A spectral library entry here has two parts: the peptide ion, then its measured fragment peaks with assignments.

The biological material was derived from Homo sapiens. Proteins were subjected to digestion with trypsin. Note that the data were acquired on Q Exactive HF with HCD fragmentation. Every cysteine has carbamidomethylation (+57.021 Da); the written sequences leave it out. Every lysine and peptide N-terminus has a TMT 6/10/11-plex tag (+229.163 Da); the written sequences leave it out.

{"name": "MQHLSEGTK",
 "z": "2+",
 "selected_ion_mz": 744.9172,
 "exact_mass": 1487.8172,
 "peak_mz": [110.072, 155.126, 156.123, 158.136, 159.133, 173.150, 175.157, 176.160, 186.153, 188.160, 220.119, 221.103, 223.155, 229.167, 230.170, 248.114, 249.098, 251.150, 266.125, 333.216, 361.199, 361.210, 362.182, 376.276, 378.237, 379.209, 449.214, 461.274, 477.323, 489.269, 534.345, 582.339, 593.293, 598.333, 626.328, 645.377, 663.388, 711.418, 732.408, 735.910, 739.412, 750.419, 798.449, 808.433, 826.444, 845.493, 863.503, 927.491, 937.478, 955.487, 982.552, 1000.563, 1012.511, 1095.544, 1110.610, 1111.597, 1128.617, 1131.567, 1259.662, 1313.682, 1316.688, 1330.698, 1331.699, 1333.708],
 "abundance": [109, 27, 31, 35, 38, 55, 29, 58, 54, 93, 36, 43, 50, 33, 999, 50, 117, 76, 31, 231, 22, 432, 30, 242, 74, 26, 19, 164, 78, 539, 353, 29, 18, 314, 561, 45, 143, 86, 61, 41, 222, 540, 30, 51, 82, 33, 300, 33, 28, 110, 25, 137, 48, 22, 21, 50, 36, 26, 46, 39, 33, 91, 190, 104],
 "ann": ["imm(H)", "", "", "", "", "", "", "", "", "", "", "", "int HL-CO", "", "cleaved tag", "", "", "int HL", "int QH", "a1", "", "b1", "", "y1", "", "int QHL", "", "a2", "y2", "b2", "y3", "", "", "a3", "b3", "y4-H2O", "y4", "a4", "y5-H2O", "precursor-H2O++", "b4", "y5", "a5", "b5-H2O", "b5", "y6-H2O", "y6", "a6", "b6-H2O", "b6", "y7-H2O", "y7", "b7", "b8-H2O", "y8-H2O", "y8-NH3", "y8", "", "", "", "", "", "", ""]}
Conf.: near certain

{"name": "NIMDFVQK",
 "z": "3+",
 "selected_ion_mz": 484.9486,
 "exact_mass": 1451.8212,
 "peak_mz": [110.072, 117.103, 120.081, 136.076, 159.092, 173.150, 175.119, 175.156, 176.160, 186.153, 188.160, 208.045, 208.051, 219.149, 230.170, 230.176, 235.108, 243.666, 244.158, 247.075, 248.181, 273.212, 287.192, 301.214, 313.244, 316.218, 331.218, 331.254, 343.210, 344.213, 359.249, 372.281, 375.272, 376.276, 384.297, 400.275, 429.302, 456.294, 457.297, 459.312, 462.258, 487.308, 503.332, 504.334, 505.318, 543.340, 560.342, 561.326, 588.338, 603.403, 605.364, 617.381, 631.380, 686.338, 689.384, 702.360, 703.364, 722.412, 822.438, 850.433],
 "abundance": [10, 12, 747, 29, 12, 15, 26, 12, 22, 11, 24, 16, 25, 21, 304, 34, 30, 49, 51, 22, 18, 11, 16, 10, 11, 46, 10, 16, 15, 309, 10, 12, 13, 364, 19, 27, 156, 14, 353, 11, 20, 220, 10, 456, 16, 25, 17, 25, 123, 64, 26, 13, 45, 29, 21, 36, 999, 15, 75, 78],
 "ann": ["", "", "imm(F)", "", "", "", "", "", "", "", "", "", "", "", "cleaved tag", "", "", "", "y2-NH3++", "int MD", "", "", "", "", "", "a1", "", "", "", "b1", "y1-NH3", "", "", "y1", "", "", "a2", "", "b2", "", "", "y2-NH3", "", "y2", "", "", "a3", "", "b3", "y3", "", "", "", "b4-NH3", "", "", "b4", "", "a5", "b5"]}
Conf.: near certain

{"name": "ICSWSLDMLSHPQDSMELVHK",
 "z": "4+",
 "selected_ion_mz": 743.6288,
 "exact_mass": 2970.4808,
 "peak_mz": [110.072, 115.087, 120.081, 136.076, 156.077, 159.092, 173.150, 175.119, 188.160, 197.103, 201.123, 208.593, 225.098, 226.119, 230.170, 230.176, 235.119, 257.171, 315.259, 316.150, 341.146, 343.254, 376.276, 393.234, 410.167, 428.178, 483.220, 495.324, 503.285, 505.319, 513.335, 559.219, 562.323, 590.317, 607.367, 612.403, 614.354, 635.326, 688.261, 706.874, 713.422, 716.360, 725.487, 734.371, 748.401, 766.474, 776.396, 801.345, 845.418, 854.531, 863.429, 868.520, 950.451, 976.511, 980.605, 984.962, 993.967, 1091.540, 1099.605, 1222.580, 1328.793, 1335.665, 1404.686, 1422.695],
 "abundance": [999, 71, 97, 108, 64, 140, 54, 63, 47, 58, 63, 59, 86, 160, 938, 67, 64, 417, 97, 84, 206, 142, 975, 97, 68, 116, 62, 48, 149, 63, 922, 47, 51, 208, 49, 259, 51, 49, 98, 59, 65, 62, 102, 48, 88, 52, 162, 49, 106, 52, 225, 46, 52, 62, 59, 57, 56, 527, 61, 165, 52, 111, 107, 121],
 "ann": ["imm(H)", "", "", "", "", "imm(W)", "", "", "", "int SH-CO", "int SL", "", "int SH", "int PQ", "cleaved tag", "", "int HP", "y2++", "a1", "int SLD", "int PQD", "b1", "y1", "", "", "int PQDS", "", "y2-H2O", "b2", "", "y2", "int PQDSM", "a3", "b3", "", "y3", "", "", "int PQDSME", "y10++", "", "", "y4", "", "a4", "", "b4", "", "b5-H2O", "y5", "b5", "", "b14++", "b6", "", "b15-H2O++", "b15++", "b7", "", "b8", "", "b9", "b10-H2O", "b10"]}
Conf.: near certain